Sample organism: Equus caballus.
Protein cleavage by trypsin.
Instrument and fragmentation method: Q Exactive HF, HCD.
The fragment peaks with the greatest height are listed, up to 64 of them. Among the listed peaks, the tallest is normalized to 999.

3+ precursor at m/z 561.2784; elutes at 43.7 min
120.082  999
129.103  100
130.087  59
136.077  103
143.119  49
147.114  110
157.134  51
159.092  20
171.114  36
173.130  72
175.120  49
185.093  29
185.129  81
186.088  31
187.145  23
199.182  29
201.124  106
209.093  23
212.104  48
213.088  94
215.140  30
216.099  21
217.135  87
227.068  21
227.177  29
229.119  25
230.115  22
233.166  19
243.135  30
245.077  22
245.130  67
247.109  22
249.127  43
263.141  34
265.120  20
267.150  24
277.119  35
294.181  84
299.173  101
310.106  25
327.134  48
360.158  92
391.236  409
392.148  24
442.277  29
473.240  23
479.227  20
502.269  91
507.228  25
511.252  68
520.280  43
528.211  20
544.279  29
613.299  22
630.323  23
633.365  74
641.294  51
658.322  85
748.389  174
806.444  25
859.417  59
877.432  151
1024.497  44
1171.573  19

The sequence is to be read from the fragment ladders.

In neutral form, the 3+ precursor at m/z 561.2784 has a mass of 1680.813 Da.

y ions read from the C-terminal end; the starting point is water plus a proton (19.018):
y1 147.114: +128.096 = K
y2 294.181: +147.067 = F
y3 391.236: +97.055 = P
y4 520.280: +129.044 = E
y5 633.365: +113.085 = L/I
y6 748.389: +115.024 = D
y7 877.432: +129.043 = E
y8 1024.497: +147.065 = F
y9 1171.573: +147.076 = F
From the last y ion up to MH+: 510.25 = an open gap

Series: b; read from: N-terminus; start: a proton (1.007):
b2 185.129: +184.122 = a gap that could be A + L/I
b3 299.173: +114.044 = N
b5 511.252: +212.079 = a gap that could be D + P
b6 658.322: +147.070 = F

These singly charged ions give only part of the sequence: (184.122 Da)N(212.079 Da)FFEDLEPFK. Leu and Ile weigh the same, so both are written L.

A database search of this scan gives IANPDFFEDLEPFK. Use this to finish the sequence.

IA accounts for the 184.122 gap (calc. 184.121).
PD accounts for the 212.079 gap (calc. 212.080).
The peptide's calculated mass is 1680.804 Da.

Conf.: very strong
Annotation: 147.114: y1, 294.181: y2, 391.236: y3, 520.280: y4, 633.365: y5, 748.389: y6, 877.432: y7, 1024.497: y8, 1171.573: y9, 185.129: b2, 299.173: b3, 511.252: b5, 658.322: b6, 129.103: y1-H2O, 130.087: y1-NH3, 502.269: y4-H2O, 859.417: y7-H2O, 641.294: b6-NH3, 157.134: a2, 630.323: a6, 185.093: int(PD-CO), 186.088: int(AN), 201.124: int(DL-CO), 212.104: int(NP), 213.088: int(PD), 215.140: int(LE-CO), 217.135: int(PF-CO), 227.068: int(ED-H2O), 229.119: int(DL), 243.135: int(LE), 245.077: int(ED), 245.130: int(PF), 249.127: int(FE-CO), 277.119: int(FE), 327.134: int(NPD), 360.158: int(PDF), 392.148: int(FED), 507.228: int(PDFF), 120.082: Imm-F